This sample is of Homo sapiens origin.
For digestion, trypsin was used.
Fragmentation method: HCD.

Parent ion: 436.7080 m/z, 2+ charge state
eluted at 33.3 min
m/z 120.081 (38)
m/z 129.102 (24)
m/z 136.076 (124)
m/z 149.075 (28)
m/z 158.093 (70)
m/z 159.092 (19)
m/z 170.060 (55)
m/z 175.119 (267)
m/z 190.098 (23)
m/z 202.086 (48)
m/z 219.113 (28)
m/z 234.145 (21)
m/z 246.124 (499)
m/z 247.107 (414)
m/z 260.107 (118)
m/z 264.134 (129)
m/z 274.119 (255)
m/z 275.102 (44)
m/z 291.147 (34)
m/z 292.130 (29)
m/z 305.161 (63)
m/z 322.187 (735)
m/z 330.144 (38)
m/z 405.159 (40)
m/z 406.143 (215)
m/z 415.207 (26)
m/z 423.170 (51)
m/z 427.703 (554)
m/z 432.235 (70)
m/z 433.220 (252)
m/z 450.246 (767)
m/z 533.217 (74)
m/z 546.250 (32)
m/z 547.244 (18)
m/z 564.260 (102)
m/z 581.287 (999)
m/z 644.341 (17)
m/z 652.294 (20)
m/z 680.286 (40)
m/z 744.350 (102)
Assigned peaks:
175.119: y1
322.187: y2
450.246: y3
581.287: y4
291.147: y4^2
744.350: y5
292.130: b2
423.170: b3
158.093: y1-17
305.161: y2-17
432.235: y3-18
433.220: y3-17
564.260: y4-17
274.119: b2-18
275.102: b2-17
405.159: b3-18
406.143: b3-17
533.217: b4-18
680.286: b5-18
264.134: a2
427.703: p-18^2
260.107: internal-MQ
120.081: Imm-F
136.076: Imm-Y
Possible sequences: {"QYMQFR": "99%"}
PTMs: none
Formula: C39H57N11O10S
Monoisotopic mass: 871.4011 Da
Intensity explained: 80%
Cleavages seen: 5 of 5
From protein: Cyclic nucleotide-gated channel alpha-3 (CNGA3, Q16281)
Organism: Homo sapiens
Neutral mass: 871.401 Da
Order taken from the database: none